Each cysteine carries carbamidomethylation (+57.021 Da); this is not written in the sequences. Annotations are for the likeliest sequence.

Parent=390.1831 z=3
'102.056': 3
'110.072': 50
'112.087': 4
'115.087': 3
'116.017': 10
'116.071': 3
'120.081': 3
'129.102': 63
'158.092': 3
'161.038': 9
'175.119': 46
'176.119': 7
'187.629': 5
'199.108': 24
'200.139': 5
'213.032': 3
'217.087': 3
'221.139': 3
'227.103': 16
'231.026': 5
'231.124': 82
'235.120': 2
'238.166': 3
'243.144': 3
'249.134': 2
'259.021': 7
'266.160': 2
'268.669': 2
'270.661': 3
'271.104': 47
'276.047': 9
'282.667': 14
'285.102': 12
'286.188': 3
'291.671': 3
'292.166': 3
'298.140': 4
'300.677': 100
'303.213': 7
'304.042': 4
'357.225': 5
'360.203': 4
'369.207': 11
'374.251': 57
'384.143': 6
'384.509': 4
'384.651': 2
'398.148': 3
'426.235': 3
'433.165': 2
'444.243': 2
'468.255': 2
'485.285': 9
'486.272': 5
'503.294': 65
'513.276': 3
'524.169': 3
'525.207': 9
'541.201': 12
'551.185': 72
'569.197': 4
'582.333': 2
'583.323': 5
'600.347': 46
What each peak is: y4 503.294, y3 374.251, y1 175.119, y4-H2O 485.285, y2 303.213, y3-NH3 357.225, y3^2+ 187.629, y4-NH3 486.272, parent-NH3^3+ 384.509, immonium R-NH3 112.087, y1-NH3 158.092, y4-H2O^2+ 243.144, y2-NH3 286.188, immonium E 102.056
Ranking: {"MMMQSGEAKR": "probable"}
Modifications: none
Molecular formula: C45H81N15O15S3
Monoisotopic mass: 1167.5199 Da
Explained intensity: 24%
Bonds covered: 4 of 9
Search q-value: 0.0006
Stretches of unproven order: M1-G6

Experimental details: The sample under study is from Homo sapiens. Recorded for this sample: run type: fraction series; material: kidney cortex biopsy, pooled; fraction: gel slice 10. Peptides were produced with trypsin as the protease. Note that the instrument was Q Exactive HF.